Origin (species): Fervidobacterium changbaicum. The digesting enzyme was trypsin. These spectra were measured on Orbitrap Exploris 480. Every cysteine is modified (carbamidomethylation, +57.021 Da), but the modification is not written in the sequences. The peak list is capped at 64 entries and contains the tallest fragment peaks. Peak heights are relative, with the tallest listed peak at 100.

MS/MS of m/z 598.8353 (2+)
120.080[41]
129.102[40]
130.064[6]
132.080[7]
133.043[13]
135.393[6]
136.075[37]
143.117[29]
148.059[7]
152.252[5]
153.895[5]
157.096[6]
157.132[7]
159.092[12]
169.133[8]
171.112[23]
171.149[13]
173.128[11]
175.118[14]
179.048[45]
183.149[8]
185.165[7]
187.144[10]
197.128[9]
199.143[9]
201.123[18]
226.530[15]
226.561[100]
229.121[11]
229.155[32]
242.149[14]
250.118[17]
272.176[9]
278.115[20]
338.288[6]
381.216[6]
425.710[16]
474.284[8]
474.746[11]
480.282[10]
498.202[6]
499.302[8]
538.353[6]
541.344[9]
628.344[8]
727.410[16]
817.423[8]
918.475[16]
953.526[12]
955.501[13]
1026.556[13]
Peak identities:
| m/z | ion |
|---|---|
| 143.117 | a2+ |
| 171.112 | b2+ |
| 175.118 | y1+ |
| 242.149 | b3+ |
| 499.302 | y4+ |
| 628.344 | y5+ |
| 727.410 | y6+ |
| 1026.556 | y9+ |
Leading candidate: GIADIVENPIR
Reliability: near certain
Lower-ranked matches: none
Error: -0.0 ppm; Cleavages seen: 6 of 10; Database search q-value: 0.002; Organism: Fervidobacterium changbaicum; Precursor neutral mass: 1195.656 Da; Residues whose order the peaks leave open: G1-I2, D4-I5, N8-I10